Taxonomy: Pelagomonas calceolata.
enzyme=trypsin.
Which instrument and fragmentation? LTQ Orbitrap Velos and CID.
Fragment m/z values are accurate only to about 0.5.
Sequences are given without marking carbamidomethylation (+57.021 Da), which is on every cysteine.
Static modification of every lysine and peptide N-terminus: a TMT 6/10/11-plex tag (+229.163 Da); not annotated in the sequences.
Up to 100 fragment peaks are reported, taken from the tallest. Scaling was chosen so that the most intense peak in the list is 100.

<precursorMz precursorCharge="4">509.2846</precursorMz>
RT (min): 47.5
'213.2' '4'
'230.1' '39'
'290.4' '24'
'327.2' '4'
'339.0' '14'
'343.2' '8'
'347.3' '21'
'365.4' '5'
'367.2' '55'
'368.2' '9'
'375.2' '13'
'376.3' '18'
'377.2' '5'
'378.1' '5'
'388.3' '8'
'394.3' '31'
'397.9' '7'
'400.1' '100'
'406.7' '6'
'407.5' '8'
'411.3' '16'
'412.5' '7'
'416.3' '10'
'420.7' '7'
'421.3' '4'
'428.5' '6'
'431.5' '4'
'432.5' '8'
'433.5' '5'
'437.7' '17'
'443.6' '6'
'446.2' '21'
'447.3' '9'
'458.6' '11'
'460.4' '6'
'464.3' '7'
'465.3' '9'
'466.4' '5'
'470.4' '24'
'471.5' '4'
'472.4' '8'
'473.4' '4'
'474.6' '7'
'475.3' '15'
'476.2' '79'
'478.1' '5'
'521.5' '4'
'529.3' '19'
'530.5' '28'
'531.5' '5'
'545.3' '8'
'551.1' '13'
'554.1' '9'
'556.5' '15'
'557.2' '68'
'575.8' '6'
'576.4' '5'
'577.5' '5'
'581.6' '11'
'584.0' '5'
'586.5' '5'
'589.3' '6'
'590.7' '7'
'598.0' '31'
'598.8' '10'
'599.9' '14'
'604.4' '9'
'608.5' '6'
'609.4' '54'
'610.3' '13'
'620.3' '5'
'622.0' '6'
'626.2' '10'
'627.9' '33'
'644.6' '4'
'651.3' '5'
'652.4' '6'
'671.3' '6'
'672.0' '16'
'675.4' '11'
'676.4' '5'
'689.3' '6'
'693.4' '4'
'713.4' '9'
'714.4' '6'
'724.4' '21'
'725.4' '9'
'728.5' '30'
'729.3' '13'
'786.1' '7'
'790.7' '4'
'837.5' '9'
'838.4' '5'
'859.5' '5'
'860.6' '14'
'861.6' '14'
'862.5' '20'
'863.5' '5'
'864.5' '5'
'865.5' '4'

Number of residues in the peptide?
Residues: 13.

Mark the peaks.
290.4  b3(2+)
347.3  b4(2+)
367.2  b1
368.2  b1 13C
375.2  y3
400.1  b6(3+)
446.2  y4
464.3  b2
476.2  b8(3+)
598.0  y8(2+)
609.4  y5
610.3  y5 13C
675.4  b4-18
693.4  b4
713.4  b8(2+)
724.4  y6
725.4  y6 13C
728.5  y10(2+)
837.5  y7
838.4  y7 13C

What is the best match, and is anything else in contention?
HPDNFKLDYALSR, probability 0.99